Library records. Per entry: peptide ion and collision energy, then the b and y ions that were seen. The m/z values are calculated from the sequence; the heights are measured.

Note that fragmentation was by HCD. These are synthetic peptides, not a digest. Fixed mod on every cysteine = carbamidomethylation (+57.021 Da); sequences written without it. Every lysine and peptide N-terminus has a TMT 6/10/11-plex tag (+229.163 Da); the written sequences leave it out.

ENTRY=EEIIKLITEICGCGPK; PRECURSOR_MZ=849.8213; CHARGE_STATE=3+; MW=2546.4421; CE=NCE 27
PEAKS
[359.213, 7] "b1"
[376.276, 12] "y1"
[454.220, 13] "y6(2+)"
[473.328, 23] "y2"
[488.255, 10] "b2"
[510.762, 7] "y7(2+)"
[530.350, 38] "y3"
[536.344, 20] "b5(2+)"
[592.886, 36] "b6(2+)"
[601.339, 7] "b3"
[649.428, 82] "b7(2+)"
[690.381, 16] "y4"
[699.952, 25] "b8(2+)"
[747.402, 33] "y5"
[764.474, 68] "b9(2+)"
[821.016, 100] "b10(2+)"
[901.031, 32] "b11(2+)"
[907.433, 53] "y6"
[929.542, 7] "b12(2+)"
[1009.557, 17] "b13(2+)"
[1020.517, 15] "y7"
[1149.559, 8] "y8"
[1250.607, 20] "y9"
$$$$

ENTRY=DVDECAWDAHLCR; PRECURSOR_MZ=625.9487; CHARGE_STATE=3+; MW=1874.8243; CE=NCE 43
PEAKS
[175.119, 34] "y1"
[293.150, 13] "y4(2+)"
[328.668, 4] "y5(2+)"
[335.150, 18] "y2"
[345.197, 37] "b1"
[386.182, 1] "y6(2+)"
[444.266, 30] "b2"
[448.234, 29] "y3"
[559.292, 100] "b3"
[585.293, 16] "y4"
[656.330, 37] "y5"
[688.335, 48] "b4"
[771.357, 21] "y6"
[848.366, 23] "b5"
[919.403, 7] "b6"
[957.436, 8] "y7"
[1028.473, 3] "y8"
[1220.509, 2] "b8"
$$$$

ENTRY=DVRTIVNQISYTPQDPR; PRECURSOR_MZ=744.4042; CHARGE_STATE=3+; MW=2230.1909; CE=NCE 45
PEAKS
[175.119, 42] "y1"
[272.172, 100] "y2"
[300.687, 2] "b3(2+)"
[345.197, 9] "b1"
[351.211, 2] "b4(2+)"
[407.753, 2] "b5(2+)"
[444.266, 2] "b2"
[457.287, 1] "b6(2+)"
[514.309, 7] "b7(2+)"
[578.338, 14] "b8(2+)"
[600.367, 1] "b3"
[634.880, 4] "b9(2+)"
[678.396, 4] "b10(2+)"
[814.498, 1] "b5"
[1027.610, 3] "b7"
[1155.668, 2] "b8"
$$$$

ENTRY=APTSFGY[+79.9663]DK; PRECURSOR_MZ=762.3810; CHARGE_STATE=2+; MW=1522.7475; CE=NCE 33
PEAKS
[301.207, 100] "b1"
[376.276, 55] "y1"
[398.260, 2] "b2"
[469.715, 2] "y5(2+)"
[491.303, 6] "y2"
[499.308, 8] "b3"
[586.340, 9] "b4"
[612.281, 21] "y8(2+)"
[733.408, 7] "b5"
[790.430, 2] "b6"
[791.354, 15] "y4"
[938.422, 8] "y5"
[1025.454, 10] "y6"
[1033.459, 1] "b7"
[1126.502, 4] "y7"
[1148.486, 15] "b8"
[1223.555, 42] "y8"
$$$$

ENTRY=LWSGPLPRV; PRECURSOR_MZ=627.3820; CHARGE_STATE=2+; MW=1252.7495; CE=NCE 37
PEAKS
[118.086, 2] "y1"
[343.254, 100] "b1"
[371.240, 21] "y3"
[529.334, 30] "b2"
[568.843, 28] "b8(2+)"
[581.377, 12] "y5"
[616.366, 26] "b3"
[638.398, 22] "y6"
[673.387, 69] "b4"
[725.430, 34] "y7"
[770.440, 10] "b5"
[883.524, 60] "b6"
[911.510, 64] "y8"
[980.577, 2] "b7"
$$$$

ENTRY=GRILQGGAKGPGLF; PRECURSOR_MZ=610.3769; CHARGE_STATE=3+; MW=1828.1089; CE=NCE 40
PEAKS
[166.086, 71] "y1"
[222.150, 100] "b2(2+)"
[278.692, 12] "b3(2+)"
[279.170, 45] "y2"
[287.192, 11] "b1"
[335.234, 26] "b4(2+)"
[336.192, 8] "y3"
[399.263, 34] "b5(2+)"
[427.774, 15] "b6(2+)"
[433.245, 48] "y4"
[443.293, 32] "b2"
[456.285, 25] "b7(2+)"
[490.266, 22] "y5"
[491.803, 14] "b8(2+)"
[556.377, 11] "b3"
[669.461, 15] "b4"
[670.432, 29] "b9(2+)"
[698.943, 43] "b10(2+)"
[747.469, 5] "b11(2+)"
[775.980, 26] "b12(2+)"
[797.519, 12] "b5"
[832.522, 3] "b13(2+)"
[847.524, 14] "y6"
[854.541, 5] "b6"
[911.562, 9] "b7"
[918.561, 8] "y7"
[975.582, 8] "y8"
[982.600, 23] "b8"
[1032.604, 23] "y9"
[1160.662, 5] "y10"
[1273.747, 3] "y11"
$$$$

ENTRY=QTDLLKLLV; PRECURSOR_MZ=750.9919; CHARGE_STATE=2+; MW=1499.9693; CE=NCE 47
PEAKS
[231.170, 7] "y2"
[358.229, 31] "b1"
[459.276, 8] "b2"
[574.303, 100] "b3"
[579.368, 16] "b6(2+)"
[635.910, 3] "b7(2+)"
[687.387, 42] "b4"
[701.512, 6] "y4"
[800.472, 27] "b5"
[814.596, 4] "y5"
[927.680, 3] "y6"
$$$$

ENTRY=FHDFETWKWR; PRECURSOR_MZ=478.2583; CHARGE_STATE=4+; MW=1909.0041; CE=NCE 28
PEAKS
[175.119, 8] "y1"
[257.652, 59] "b2(2+)"
[315.166, 100] "b3(2+)"
[335.866, 1] "y5(3+)"
[359.732, 6] "y3(2+)"
[361.198, 3] "y2"
[377.239, 23] "b1"
[388.700, 23] "b4(2+)"
[427.903, 3] "y7(3+)"
[452.771, 18] "y4(2+)"
[453.221, 19] "b5(2+)"
[503.295, 72] "y5(2+)"
[511.932, 7] "y9(3+)"
[514.298, 19] "b2"
[517.278, 8] "b8(3+)"
[567.817, 91] "y6(2+)"
[579.305, 1] "b9(3+)"
[629.324, 15] "b3"
[641.351, 77] "y7(2+)"
[698.864, 63] "y8(2+)"
[775.414, 1] "b8(2+)"
[776.393, 1] "b4"
$$$$

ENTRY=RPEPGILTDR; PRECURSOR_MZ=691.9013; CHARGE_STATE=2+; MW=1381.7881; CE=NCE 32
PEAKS
[175.119, 100] "y1"
[290.146, 2] "y2"
[386.271, 48] "b1"
[391.194, 2] "y3"
[440.266, 4] "b6(2+)"
[483.324, 2] "b2"
[496.808, 3] "b7(2+)"
[504.278, 2] "y4"
[547.332, 4] "b8(2+)"
[604.845, 31] "b9(2+)"
[612.367, 28] "b3"
[617.362, 2] "y5"
[674.383, 6] "y6"
[766.441, 1] "b5"
[771.436, 41] "y7"
[879.525, 3] "b6"
[992.609, 3] "b7"
[997.531, 69] "y9"
[1093.657, 1] "b8"
[1208.684, 73] "b9"
$$$$